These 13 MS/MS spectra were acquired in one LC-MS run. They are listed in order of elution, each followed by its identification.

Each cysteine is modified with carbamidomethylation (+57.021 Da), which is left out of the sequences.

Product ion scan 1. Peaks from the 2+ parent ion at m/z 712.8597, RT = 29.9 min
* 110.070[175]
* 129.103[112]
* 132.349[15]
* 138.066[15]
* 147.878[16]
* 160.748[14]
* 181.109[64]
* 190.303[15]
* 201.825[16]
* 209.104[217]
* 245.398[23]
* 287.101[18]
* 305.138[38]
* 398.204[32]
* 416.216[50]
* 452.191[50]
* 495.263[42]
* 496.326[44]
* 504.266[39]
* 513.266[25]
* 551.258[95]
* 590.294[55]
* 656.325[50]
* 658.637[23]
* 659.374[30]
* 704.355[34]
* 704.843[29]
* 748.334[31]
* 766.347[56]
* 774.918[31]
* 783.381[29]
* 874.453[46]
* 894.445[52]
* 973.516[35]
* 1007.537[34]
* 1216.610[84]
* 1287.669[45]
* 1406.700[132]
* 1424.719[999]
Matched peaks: y6 at 659.374, y8 +SQ at 874.453, y9 +V at 973.516, y11 +NE at 1216.610, y12 +A at 1287.669, b2 +HA at 209.104, b4 +NE at 452.191, b5 +V at 551.258, b7 +SQ at 766.347, b8 +K at 894.445, b9 +I at 1007.537, b9++ at 504.266, b11++ +GD at 590.294, y5-H2O at 513.266, b3-H2O at 305.138, b7-H2O at 748.334, b9-H2O++ at 495.263, a2 at 181.109, precursor-NH3++ at 704.355, precursor at 1424.719, internal GDN at 287.101, Imm-H at 110.070
Plausible peptides:
* HANEVSQKIGDNL, probability 99%
Mods: none; Elemental formula: C59H97N19O22; Matched intensity: 78%; Bonds covered: 8 of 12

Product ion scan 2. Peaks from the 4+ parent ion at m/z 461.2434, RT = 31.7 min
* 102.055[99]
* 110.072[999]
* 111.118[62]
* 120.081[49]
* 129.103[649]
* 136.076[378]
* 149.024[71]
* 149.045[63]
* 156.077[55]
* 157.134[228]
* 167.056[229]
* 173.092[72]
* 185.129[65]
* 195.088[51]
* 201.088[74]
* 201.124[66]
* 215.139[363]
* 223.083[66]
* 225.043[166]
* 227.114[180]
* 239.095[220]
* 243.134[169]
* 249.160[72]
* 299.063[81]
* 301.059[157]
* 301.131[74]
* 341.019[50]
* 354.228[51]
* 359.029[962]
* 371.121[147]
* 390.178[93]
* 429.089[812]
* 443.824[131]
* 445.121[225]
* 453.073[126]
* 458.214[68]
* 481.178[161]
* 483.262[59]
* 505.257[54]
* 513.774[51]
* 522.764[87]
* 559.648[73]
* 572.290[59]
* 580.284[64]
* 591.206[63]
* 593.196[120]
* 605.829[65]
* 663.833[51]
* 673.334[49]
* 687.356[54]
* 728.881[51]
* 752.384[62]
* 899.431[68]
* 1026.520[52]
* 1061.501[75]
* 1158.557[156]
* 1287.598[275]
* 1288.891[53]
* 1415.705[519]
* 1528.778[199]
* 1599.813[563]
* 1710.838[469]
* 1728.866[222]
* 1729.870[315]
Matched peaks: y2 +HA at 227.114, y3 +Y at 390.178, y10++ at 522.764, y11 +N at 1158.557, y12 +E at 1287.598, y13 +K at 1415.705, y14 +L at 1528.778, y15 +A at 1599.813, y16 +E at 1728.866, b2 +LE at 243.134, y10-H2O at 1026.520, y16-H2O at 1710.838, b10-H2O++ at 483.262, a2 at 215.139, internal AL-CO at 157.134, internal EA-CO at 173.092, internal AL at 185.129, internal EA at 201.088, internal YH at 301.131, Imm-E at 102.055, Imm-H at 110.072, Imm-Y at 136.076, y16 isotope at 1729.870
Plausible peptides:
* LEALKENGGARLAEYHA, probability 99%
Mods: none; Elemental formula: C80H128N24O26; Matched intensity: 50%; Bonds covered: 9 of 16

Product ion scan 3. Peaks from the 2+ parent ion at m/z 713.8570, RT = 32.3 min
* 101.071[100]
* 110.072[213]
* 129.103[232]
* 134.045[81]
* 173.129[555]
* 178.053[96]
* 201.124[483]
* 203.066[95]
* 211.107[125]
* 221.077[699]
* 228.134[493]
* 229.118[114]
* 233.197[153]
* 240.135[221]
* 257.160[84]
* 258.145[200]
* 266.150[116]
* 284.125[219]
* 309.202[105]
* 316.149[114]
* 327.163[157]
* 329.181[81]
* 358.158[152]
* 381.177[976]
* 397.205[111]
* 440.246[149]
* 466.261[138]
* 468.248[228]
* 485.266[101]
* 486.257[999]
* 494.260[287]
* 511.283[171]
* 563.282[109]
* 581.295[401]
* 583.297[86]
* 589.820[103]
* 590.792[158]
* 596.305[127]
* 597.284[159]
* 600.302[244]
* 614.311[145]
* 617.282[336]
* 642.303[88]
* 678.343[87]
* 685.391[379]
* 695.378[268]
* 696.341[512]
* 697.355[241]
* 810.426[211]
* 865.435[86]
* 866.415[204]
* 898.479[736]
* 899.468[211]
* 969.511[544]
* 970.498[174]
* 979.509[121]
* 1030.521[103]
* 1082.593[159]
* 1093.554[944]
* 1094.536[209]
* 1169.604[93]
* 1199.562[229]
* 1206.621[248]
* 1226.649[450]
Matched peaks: y1 +D at 134.045, y2 +S at 221.077, y6 at 617.282, y11 at 1199.562, b2 +VQ at 228.134, b4 +KE at 485.266, b5 +D at 600.302, b7 +IP at 810.426, b10 +PAD at 1093.554, b11 +L at 1206.621, y2-H2O at 203.066, y3-H2O at 316.149, b2-NH3 at 211.107, b4-NH3 at 468.248, b6-H2O at 695.378, b7-NH3++ at 397.205, internal PPA at 266.150, internal PAD at 284.125, internal EDI at 358.158, internal PPAD at 381.177, internal KEDI at 486.257, internal PPADL at 494.260, internal PPADLS at 581.295, Imm-Q at 101.071
Plausible peptides:
* VQKEDIPPADLSD, probability 99%
Mods: none; Elemental formula: C61H99N15O24; Matched intensity: 48%; Bonds covered: 7 of 12

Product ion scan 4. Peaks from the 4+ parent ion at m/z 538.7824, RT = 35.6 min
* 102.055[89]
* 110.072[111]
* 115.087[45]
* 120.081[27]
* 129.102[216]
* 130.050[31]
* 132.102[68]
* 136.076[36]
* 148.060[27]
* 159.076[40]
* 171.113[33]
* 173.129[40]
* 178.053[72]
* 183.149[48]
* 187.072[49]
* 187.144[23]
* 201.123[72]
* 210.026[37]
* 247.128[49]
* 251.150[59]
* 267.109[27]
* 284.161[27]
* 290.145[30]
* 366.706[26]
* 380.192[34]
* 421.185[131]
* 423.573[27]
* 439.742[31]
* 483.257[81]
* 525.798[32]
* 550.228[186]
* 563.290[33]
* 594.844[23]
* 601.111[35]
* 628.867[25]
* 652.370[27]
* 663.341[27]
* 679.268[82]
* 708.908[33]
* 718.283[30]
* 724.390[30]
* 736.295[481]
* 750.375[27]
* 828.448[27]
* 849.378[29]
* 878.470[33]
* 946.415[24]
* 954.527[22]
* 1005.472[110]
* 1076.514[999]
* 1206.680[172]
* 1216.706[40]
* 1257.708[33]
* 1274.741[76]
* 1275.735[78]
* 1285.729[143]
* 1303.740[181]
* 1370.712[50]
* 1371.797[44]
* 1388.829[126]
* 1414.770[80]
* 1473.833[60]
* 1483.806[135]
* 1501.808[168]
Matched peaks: y2 +RD at 290.145, y3 +M at 421.185, y4 +E at 550.228, y5 +E at 679.268, y6 +G at 736.295, y7 +L at 849.378, y8 +P at 946.415, b7 at 878.470, b7++ at 439.742, b10 +KLS at 1206.680, b11 +P at 1303.740, b11++ at 652.370, b12++ +L at 708.908, b13 +G at 1473.833, y4-NH3++ at 267.109, y6-H2O at 718.283, b6-NH3++ at 366.706, b10-H2O++ at 594.844, b11-H2O at 1285.729, a11 at 1275.735, internal LHE at 380.192, Imm-E at 102.055, Imm-H at 110.072
Plausible peptides:
* KLHELQEKLSPLGEEMRD, probability 90%
Mods: none; Elemental formula: C92H154N26O31S; Matched intensity: 39%; Bonds covered: 8 of 17

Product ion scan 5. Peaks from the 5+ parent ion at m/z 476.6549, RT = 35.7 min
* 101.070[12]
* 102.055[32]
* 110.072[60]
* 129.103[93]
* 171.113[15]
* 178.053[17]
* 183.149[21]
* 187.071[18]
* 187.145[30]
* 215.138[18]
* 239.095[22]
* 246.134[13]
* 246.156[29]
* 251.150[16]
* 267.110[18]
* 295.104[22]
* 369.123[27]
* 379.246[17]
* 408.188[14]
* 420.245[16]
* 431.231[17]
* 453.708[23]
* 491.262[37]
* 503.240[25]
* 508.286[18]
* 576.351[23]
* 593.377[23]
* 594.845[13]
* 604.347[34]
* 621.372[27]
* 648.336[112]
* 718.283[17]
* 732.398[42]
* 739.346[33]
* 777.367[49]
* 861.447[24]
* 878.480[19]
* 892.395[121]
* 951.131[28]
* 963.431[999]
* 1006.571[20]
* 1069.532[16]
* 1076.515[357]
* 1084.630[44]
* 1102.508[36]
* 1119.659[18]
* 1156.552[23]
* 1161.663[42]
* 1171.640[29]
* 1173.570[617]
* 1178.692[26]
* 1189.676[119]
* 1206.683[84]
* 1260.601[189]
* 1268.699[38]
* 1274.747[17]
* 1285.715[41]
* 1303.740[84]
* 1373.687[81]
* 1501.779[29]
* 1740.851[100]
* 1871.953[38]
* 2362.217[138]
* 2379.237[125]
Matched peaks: y2 +RA at 246.156, y6 at 777.367, y7++ +E at 453.708, y8 +G at 963.431, y9 +L at 1076.515, y10 +P at 1173.570, y11 +S at 1260.601, y12 +L at 1373.687, y13 +K at 1501.779, y16 +LQE at 1871.953, y18++ +HE at 1069.532, b3 +KLH at 379.246, b4 +E at 508.286, b5 +L at 621.372, b7 +QE at 878.480, b8 +K at 1006.571, b9 +L at 1119.659, b10 +S at 1206.683, b11 +P at 1303.740, y10-NH3 at 1156.552, y15-H2O at 1740.851, b4-NH3 at 491.262, b4-NH3++ at 246.134, b5-NH3 at 604.347, b6-NH3 at 732.398, b7-NH3 at 861.447, b7-NH3++ at 431.231, b10-H2O++ at 594.845, b11-H2O at 1285.715, a5 at 593.377, a10 at 1178.692, precursor at 2379.237, internal LG at 171.113, internal GE at 187.071, internal LH at 251.150, internal HE at 267.110, Imm-Q at 101.070, Imm-E at 102.055, Imm-H at 110.072
Plausible peptides:
* KLHELQEKLSPLGEEMRDRA, probability 99%
Mods: none; Elemental formula: C101H171N31O33S; Matched intensity: 76%; Bonds covered: 13 of 19

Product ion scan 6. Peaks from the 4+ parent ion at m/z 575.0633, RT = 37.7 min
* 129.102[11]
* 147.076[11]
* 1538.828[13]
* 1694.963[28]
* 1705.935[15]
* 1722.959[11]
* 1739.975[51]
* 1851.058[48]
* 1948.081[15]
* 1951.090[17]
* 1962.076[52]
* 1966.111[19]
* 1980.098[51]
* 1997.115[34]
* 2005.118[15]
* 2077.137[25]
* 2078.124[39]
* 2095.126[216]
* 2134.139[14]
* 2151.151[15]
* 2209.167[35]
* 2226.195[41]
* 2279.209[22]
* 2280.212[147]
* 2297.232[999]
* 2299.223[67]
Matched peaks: y2 +GA at 147.076, y18 at 1966.111, b13 at 1538.828, b15 +AL at 1722.959, b16 +K at 1851.058, b17 +E at 1980.098, b19 +NG at 2151.151, y19-NH3 at 2078.124, b15-NH3 at 1705.935, b17-H2O at 1962.076, b18-NH3 at 2077.137, b19-NH3 at 2134.139, a15 at 1694.963, precursor at 2297.232
Plausible peptides:
* SDELRQRLAARLEALKENGGA, probability 90%
Mods: none; Elemental formula: C95H165N33O33; Matched intensity: 67%; Bonds covered: 6 of 20

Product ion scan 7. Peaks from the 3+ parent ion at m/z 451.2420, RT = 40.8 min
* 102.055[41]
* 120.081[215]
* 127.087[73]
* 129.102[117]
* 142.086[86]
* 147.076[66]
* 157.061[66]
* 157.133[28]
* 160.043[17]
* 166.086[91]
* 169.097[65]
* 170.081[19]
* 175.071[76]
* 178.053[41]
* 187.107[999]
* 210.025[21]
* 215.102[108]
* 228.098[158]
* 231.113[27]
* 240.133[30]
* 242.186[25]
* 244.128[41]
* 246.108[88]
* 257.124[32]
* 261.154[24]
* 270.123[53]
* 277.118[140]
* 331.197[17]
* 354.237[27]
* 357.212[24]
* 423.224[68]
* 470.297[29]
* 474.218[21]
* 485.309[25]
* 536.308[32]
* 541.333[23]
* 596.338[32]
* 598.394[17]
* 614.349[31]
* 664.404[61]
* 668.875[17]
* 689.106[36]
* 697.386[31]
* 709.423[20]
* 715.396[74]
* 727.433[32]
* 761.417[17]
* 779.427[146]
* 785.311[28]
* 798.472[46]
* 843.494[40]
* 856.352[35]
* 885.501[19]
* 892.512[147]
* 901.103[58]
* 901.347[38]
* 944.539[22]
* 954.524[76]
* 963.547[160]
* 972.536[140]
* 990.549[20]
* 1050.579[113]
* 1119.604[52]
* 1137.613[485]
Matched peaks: y1 +F at 166.086, y3 +KE at 423.224, y4 +L at 536.308, y5 +K at 664.404, y6 +D at 779.427, y7 +L at 892.512, y8 +A at 963.547, y9 +S at 1050.579, y10 +S at 1137.613, b2 +DV at 215.102, y2-H2O at 277.118, y6-H2O at 761.417, y10-H2O at 1119.604, a2 at 187.107, internal SS-CO at 147.076, internal SS-H2O at 157.061, internal SS at 175.071, internal SSA-H2O at 228.098, internal KL at 242.186, internal DK at 244.128, internal SSA at 246.108, internal LDK at 357.212, internal LDKL at 470.297, internal DKLK at 485.309, Imm-E at 102.055, Imm-F at 120.081
Plausible peptides:
* DVSSALDKLKEF, probability 99%
Mods: none; Elemental formula: C60H98N14O21; Matched intensity: 69%; Bonds covered: 9 of 11

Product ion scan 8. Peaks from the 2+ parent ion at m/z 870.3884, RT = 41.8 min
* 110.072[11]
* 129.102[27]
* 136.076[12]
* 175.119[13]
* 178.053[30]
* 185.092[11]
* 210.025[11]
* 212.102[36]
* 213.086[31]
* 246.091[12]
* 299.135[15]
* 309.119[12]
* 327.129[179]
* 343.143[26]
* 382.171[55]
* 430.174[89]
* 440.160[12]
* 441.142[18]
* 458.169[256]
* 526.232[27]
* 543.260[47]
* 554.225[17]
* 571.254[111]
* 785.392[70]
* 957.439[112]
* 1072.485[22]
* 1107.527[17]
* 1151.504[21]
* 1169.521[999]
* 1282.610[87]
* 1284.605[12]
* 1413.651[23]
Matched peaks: y1 +R at 175.119, y6 at 785.392, y8 +GD at 957.439, y10 +PD at 1169.521, y11 +I at 1282.610, y12 +M at 1413.651, b2 +DP at 213.086, b3 +N at 327.129, b4 +M at 458.169, b5 +I at 571.254, y10-H2O at 1151.504, b3-H2O at 309.119, b4-H2O at 440.160, b4-NH3 at 441.142, b5-NH3 at 554.225, a2 at 185.092, a3 at 299.135, a4 at 430.174, a5 at 543.260, internal PN at 212.102, internal NM at 246.091, internal PNM at 343.143, Imm-Y at 136.076
Plausible peptides:
* DPNMIPDGDFNSYVR, probability 99%
Mods: none; Elemental formula: C75H110N20O26S; Matched intensity: 91%; Bonds covered: 7 of 14

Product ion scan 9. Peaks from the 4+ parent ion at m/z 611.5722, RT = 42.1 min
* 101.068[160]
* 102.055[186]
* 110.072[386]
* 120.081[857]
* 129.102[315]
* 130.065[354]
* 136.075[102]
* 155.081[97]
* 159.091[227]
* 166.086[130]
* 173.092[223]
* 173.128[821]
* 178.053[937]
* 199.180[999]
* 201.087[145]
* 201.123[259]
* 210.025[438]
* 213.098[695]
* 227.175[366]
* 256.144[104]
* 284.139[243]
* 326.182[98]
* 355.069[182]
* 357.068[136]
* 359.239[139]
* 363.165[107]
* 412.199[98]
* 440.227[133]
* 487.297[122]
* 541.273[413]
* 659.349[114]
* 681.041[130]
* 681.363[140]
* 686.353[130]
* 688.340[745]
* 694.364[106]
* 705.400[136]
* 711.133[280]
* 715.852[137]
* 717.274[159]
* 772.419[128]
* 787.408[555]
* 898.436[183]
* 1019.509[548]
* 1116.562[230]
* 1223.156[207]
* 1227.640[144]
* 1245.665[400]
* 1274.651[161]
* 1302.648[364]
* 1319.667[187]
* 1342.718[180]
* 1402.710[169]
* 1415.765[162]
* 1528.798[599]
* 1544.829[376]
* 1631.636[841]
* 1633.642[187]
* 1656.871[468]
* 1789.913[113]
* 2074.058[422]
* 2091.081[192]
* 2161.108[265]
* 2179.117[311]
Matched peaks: y2 +HG at 213.098, y3 +I at 326.182, y4 +N at 440.227, y5 +T at 541.273, y6 +F at 688.340, y7 +V at 787.408, b2 +II at 227.175, b12 at 1245.665, b13 +P at 1342.718, b14 +W at 1528.798, b15 +Q at 1656.871, y8-NH3 at 898.436, a2 at 199.180, internal FTN at 363.165, internal PWQ at 412.199, Imm-H at 110.072, Imm-F at 120.081, Imm-W at 159.091
Plausible peptides:
* IIGGQKAKMGNFPWQVFTNIHG, probability 90%
Mods: none; Elemental formula: C113H171N31O28S; Matched intensity: 40%; Bonds covered: 10 of 21

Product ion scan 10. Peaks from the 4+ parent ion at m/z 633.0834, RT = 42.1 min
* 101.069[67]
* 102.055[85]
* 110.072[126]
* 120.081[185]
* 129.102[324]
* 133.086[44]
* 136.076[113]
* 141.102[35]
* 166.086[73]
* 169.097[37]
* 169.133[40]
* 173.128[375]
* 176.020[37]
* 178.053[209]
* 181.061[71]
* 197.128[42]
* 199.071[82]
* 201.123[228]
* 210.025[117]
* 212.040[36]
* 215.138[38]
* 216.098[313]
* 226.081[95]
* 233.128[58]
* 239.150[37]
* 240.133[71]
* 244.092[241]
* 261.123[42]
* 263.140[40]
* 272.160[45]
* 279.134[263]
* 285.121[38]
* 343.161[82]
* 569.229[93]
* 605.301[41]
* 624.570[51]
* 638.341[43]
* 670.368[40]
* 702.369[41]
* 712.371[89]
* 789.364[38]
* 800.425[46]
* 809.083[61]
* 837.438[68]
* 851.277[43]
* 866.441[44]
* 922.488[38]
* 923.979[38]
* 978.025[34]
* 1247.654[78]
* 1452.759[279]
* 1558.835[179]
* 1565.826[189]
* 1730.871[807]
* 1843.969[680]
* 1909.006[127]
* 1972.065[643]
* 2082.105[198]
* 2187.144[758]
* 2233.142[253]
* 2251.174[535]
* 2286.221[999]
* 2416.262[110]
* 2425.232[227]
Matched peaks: y2 +PY at 279.134, y12 at 1558.835, y13++ +D at 837.438, y14 +G at 1730.871, y15 +I at 1843.969, y15++ at 922.488, y16 +K at 1972.065, y18 +SQ at 2187.144, y19 +V at 2286.221, b2 +NE at 244.092, b3 +V at 343.161, b19 at 2251.174, y2-H2O at 261.123, y16-NH3++ at 978.025, y17-H2O at 2082.105, b2-H2O at 226.081, a2 at 216.098, Imm-Q at 101.069, Imm-E at 102.055, Imm-Y at 136.076
Plausible peptides:
* NEVSQKIGDNLRELQQRLEPY, probability 90%
Mods: none; Elemental formula: C108H177N33O37; Matched intensity: 59%; Bonds covered: 8 of 20

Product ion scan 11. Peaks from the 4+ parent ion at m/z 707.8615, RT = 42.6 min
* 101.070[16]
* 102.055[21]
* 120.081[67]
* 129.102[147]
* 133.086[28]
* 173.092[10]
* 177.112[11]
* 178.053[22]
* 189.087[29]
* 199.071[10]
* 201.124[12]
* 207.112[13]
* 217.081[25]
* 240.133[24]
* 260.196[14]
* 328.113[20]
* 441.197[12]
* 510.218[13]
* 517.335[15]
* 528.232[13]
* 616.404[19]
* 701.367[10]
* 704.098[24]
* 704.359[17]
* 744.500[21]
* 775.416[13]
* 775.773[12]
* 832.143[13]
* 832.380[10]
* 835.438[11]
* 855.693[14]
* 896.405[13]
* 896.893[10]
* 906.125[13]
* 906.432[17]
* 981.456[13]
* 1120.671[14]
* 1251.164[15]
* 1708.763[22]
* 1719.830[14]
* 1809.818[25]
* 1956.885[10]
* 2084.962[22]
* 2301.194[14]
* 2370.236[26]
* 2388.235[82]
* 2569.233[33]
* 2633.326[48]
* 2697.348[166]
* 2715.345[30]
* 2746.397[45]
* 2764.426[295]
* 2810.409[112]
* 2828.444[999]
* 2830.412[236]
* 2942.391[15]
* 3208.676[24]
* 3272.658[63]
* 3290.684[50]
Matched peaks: y2 +KL at 260.196, y4 +KE at 517.335, y5 +V at 616.404, y6 +K at 744.500, y9 +TFQ at 1120.671, y13++ at 835.438, y16+++ +M[Oxidation]RE at 701.367, y18 +AK at 2301.194, y19 +S at 2388.235, y20++ +L at 1251.164, b2 +[Gln->pyro-Glu]-QS at 199.071, b3 +E at 328.113, b4 +L at 441.197, b5 +S at 528.232, b14 at 1708.763, b15 +T at 1809.818, b16 +F at 1956.885, b17 +Q at 2084.962, b21 at 2569.233, b22 +K at 2697.348, y19-H2O at 2370.236, b5-H2O at 510.218, b15-H2O++ at 896.405, b15-NH3++ at 896.893, b22-CH4SO at 2633.326, precursor at 2828.444, Imm-Q at 101.070, Imm-E at 102.055, Imm-F at 120.081
Plausible peptides:
* [Gln->pyro-Glu]-QSELSAKM[Oxidation]REWFSETFQKVKEKL, probability 98%
Mods: cyclisation to pyroglutamate on the N-terminus and oxidation on M8; Elemental formula: C127H198N32O39S; Matched intensity: 57%; Bonds covered: 14 of 22

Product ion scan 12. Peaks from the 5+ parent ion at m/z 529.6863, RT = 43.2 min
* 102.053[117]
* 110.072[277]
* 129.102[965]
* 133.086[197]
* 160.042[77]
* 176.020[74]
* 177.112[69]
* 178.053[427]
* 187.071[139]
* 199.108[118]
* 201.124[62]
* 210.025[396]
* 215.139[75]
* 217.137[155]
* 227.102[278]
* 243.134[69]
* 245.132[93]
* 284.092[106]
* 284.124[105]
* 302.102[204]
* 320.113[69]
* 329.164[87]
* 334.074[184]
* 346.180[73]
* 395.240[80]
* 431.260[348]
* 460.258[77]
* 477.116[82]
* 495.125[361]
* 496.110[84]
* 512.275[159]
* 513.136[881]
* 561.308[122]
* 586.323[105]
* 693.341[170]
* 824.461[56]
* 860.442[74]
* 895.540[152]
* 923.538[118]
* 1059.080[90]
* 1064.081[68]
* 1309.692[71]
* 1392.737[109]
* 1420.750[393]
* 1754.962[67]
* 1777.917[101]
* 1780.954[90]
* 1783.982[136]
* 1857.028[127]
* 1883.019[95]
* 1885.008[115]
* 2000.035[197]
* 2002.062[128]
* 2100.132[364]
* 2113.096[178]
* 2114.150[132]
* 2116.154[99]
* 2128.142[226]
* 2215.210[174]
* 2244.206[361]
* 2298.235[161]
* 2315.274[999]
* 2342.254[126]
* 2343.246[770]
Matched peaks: y20 at 2298.235, b4 at 460.258, b5 +T at 561.308, b9++ at 512.275, b12 +FIH at 1420.750, b17 at 2002.062, b19 +LE at 2244.206, b20 +V at 2343.246, y2-H2O at 187.071, y3-H2O at 284.124, b2-NH3 at 199.108, b3-H2O at 329.164, a20 at 2315.274, internal MLT at 346.180, Imm-H at 110.072
Plausible peptides:
* SKMLTPEHVFIHPGWKLLEVPEG, probability 90%
Mods: none; Elemental formula: C124H190N30O32S; Matched intensity: 31%; Bonds covered: 8 of 22

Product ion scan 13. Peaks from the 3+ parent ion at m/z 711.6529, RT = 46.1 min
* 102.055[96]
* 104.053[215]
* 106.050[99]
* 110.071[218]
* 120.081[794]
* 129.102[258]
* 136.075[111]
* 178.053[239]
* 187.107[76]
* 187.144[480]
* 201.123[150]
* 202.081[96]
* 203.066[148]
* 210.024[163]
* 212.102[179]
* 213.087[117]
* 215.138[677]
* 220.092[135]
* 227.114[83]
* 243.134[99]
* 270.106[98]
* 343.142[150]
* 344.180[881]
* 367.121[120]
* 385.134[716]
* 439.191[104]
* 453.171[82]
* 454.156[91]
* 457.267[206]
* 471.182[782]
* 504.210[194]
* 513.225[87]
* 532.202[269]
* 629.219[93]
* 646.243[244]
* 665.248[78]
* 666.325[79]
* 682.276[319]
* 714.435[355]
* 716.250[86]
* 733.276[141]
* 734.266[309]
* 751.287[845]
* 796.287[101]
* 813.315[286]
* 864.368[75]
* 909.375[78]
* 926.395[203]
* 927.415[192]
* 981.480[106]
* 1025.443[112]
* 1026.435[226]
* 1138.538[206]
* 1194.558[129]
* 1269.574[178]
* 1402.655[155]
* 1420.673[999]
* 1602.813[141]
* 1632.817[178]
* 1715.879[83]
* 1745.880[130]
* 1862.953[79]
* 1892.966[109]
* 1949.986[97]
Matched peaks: y1 +S at 106.050, y2 +N at 220.092, y7 at 751.287, y8 +I at 864.368, b2 +TL at 215.138, b3 +E at 344.180, b4 +I at 457.267, b11 at 1138.538, b12 +M at 1269.574, y2-H2O at 202.081, y2-NH3 at 203.066, y7-H2O at 733.276, y7-NH3 at 734.266, a2 at 187.144, internal PDG at 270.106, internal PNM at 343.142, internal PDGD at 385.134, internal PGNSD at 471.182, internal PDGDF at 532.202, internal PDGDFN at 646.243, Imm-E at 102.055, Imm-M at 104.053, Imm-F at 120.081
Plausible peptides:
* TLEIPGNSDPNMIPDGDFNS, probability 90%
Mods: none; Elemental formula: C90H137N23O35S; Matched intensity: 54%; Bonds covered: 8 of 19

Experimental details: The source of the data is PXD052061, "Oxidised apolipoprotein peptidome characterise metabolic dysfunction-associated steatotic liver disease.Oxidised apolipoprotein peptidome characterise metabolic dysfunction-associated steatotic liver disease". The biological source of the sample is Homo sapiens. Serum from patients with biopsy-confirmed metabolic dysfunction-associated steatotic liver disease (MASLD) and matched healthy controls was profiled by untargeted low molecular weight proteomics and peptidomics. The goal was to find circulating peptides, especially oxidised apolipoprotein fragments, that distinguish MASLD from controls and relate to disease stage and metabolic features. Sample details: material: serum. Proteolytic digestion was not part of the sample preparation. What were the spectra measured on? Q Exactive.